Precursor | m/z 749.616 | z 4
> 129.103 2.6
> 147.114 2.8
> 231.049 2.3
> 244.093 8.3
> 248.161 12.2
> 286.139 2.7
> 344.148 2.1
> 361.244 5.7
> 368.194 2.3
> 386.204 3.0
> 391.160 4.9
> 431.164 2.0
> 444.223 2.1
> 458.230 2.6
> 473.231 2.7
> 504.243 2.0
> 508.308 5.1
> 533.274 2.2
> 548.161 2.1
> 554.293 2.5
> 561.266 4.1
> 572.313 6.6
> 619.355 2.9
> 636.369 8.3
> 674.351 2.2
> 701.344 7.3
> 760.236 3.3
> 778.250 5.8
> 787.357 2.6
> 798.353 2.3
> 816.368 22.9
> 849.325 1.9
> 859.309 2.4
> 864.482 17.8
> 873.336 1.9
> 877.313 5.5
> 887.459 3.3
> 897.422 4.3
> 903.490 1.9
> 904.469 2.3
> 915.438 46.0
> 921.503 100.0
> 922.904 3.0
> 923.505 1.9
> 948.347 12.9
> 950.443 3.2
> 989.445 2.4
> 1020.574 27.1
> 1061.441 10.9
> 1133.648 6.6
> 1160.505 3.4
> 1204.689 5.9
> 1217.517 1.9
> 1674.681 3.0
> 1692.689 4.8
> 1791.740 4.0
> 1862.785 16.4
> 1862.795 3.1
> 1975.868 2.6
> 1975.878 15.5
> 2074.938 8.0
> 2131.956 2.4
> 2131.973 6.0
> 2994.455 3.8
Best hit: KQESVEDVPC[+305.0682]GNTVALVGLDQFITK
Chance of being right: 0.85
Close rivals: another sequence or form, 0.15
Explained intensity: 82%
Bond coverage: 17 of 24
Measured neutral mass: 2994.435 Da
Identified fragments: 129.103 is y1-H2O+; 147.114 is y1+; 244.093 is int(DQ); 248.161 is y2+; 286.139 is int(GLD); 361.244 is y3+; 368.194 is b3-H2O+; 386.204 is b3+; 391.160 is int(DQF); 458.230 is b8++; 473.231 is b4+; 504.243 is int(LDQF); 508.308 is y4+; 554.293 is b5-H2O+; 572.313 is b5+; 619.355 is y5-NH3+; 636.369 is y5+; 701.344 is b6+; 778.250 is int(PC[+305.0682]GNT); 798.353 is b7-H2O+; 816.368 is b7+; 864.482 is y7+; 877.313 is int(PC[+305.0682]GNTV); 897.422 is b8-H2O+; 903.490 is y8-H2O+; 904.469 is y8-NH3+; 915.438 is b8+; 921.503 is y8+; 922.904 is b15-H2O++; 1020.574 is y9+; 1133.648 is y10+; 1204.689 is y11+; 1674.681 is b13-H2O+; 1692.689 is b13+; 1791.740 is b14+; 1862.785 is b15+; 1975.878 is b16+; 2074.938 is b17+; 2131.956 is b18+

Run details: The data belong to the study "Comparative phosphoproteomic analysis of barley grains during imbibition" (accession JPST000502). Recorded for this sample: organism: Hordeum vulgare; strain: Golden Promise; material: embryo; extract: phosphopeptide enrichment (HAMMOC, titania). The sample was digested using trypsin. Instrument | TripleTOF 5600.